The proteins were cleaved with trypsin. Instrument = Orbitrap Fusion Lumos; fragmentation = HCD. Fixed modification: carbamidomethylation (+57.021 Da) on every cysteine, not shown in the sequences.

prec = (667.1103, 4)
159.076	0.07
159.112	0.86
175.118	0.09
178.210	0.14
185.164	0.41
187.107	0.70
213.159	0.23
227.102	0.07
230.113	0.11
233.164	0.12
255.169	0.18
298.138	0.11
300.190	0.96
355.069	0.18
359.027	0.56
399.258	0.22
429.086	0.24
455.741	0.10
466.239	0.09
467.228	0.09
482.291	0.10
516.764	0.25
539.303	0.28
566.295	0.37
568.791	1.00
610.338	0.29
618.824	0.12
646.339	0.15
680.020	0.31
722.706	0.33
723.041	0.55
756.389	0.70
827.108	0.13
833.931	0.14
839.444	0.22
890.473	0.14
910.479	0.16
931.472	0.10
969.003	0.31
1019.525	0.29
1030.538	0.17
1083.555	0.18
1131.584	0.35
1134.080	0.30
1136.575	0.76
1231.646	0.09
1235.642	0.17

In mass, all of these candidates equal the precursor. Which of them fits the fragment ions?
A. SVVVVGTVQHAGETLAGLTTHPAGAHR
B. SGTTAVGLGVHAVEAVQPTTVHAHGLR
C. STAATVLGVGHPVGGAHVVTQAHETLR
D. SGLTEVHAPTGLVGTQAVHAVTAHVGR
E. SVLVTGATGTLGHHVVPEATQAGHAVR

The answer is E.

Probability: 99%
Ion assignments: 568.791: y11^2, 300.190: b3, 159.112: a2, 1136.575: y11, 756.389: y23^3, 187.107: b2, 723.041: y22^3 13C, 185.164: int(VL-28), 722.706: y22^3, 969.003: y19^2, 680.020: y20^3, 1134.080: y23^2, 610.338: y6, 1019.525: y20^2, 539.303: y5, 213.159: int(VL), 399.258: b4, 839.444: y8, 1083.555: y22^2, 1235.642: y12, 910.479: y9, 646.339: y19^3, 827.108: y25^3, 298.138: int(PEA), 230.113: int(TQ), 482.291: b5-18, 455.741: y9^2, 1231.646: y25-17^2, 175.118: y1, 159.076: int(TG), 227.102: int(PE)